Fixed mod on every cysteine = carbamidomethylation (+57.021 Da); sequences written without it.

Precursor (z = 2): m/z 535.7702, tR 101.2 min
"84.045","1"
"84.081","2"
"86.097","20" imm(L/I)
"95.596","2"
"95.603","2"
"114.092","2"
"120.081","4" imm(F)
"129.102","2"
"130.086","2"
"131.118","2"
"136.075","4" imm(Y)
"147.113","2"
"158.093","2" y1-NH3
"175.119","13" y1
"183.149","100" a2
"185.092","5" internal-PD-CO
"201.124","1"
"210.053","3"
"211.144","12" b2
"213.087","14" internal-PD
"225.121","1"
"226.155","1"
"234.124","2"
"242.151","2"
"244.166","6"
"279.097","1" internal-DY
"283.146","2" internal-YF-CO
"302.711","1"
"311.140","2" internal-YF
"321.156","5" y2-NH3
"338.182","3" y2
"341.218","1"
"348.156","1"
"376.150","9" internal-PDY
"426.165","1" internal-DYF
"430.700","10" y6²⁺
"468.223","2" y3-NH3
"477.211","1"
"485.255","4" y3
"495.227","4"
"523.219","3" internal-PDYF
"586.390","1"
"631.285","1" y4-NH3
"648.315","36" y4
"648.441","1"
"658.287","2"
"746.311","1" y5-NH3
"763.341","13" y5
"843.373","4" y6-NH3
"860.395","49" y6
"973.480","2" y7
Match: PIPDYFYR
Conf.: near certain, 99%
Modifications: none
Precursor mass error: +2.4 ppm
Explained intensity: 88%
Species: Caenorhabditis elegans
Order taken from the database: none

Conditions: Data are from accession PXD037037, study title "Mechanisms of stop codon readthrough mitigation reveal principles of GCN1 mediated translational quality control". Species listed for the study: Caenorhabditis elegans and Homo sapiens. Digestion enzyme: trypsin. Fragmentation by HCD; spectra measured on Q Exactive HF.